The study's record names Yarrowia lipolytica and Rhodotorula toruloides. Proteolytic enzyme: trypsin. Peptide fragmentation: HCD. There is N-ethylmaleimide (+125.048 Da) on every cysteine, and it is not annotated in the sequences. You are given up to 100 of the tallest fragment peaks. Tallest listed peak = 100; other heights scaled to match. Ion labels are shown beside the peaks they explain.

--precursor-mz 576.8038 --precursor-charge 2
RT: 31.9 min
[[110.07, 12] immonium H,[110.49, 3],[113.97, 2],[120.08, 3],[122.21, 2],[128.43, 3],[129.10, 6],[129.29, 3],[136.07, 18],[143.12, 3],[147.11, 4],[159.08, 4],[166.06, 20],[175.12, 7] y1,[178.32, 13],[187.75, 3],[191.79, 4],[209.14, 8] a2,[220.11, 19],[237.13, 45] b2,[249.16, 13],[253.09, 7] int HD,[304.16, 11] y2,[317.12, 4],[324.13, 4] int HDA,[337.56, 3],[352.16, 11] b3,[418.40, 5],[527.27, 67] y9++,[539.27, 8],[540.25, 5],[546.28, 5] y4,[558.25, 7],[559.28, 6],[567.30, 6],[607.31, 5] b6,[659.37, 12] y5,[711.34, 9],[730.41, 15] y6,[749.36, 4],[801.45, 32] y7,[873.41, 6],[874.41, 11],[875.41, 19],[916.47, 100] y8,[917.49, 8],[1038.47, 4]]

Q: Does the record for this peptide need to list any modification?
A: No, there is none to report.

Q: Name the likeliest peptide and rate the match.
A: VHDAALLEER
Certainty: 99%

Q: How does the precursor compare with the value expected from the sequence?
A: We calculate m/z 576.8040, so the error is -0.4 ppm.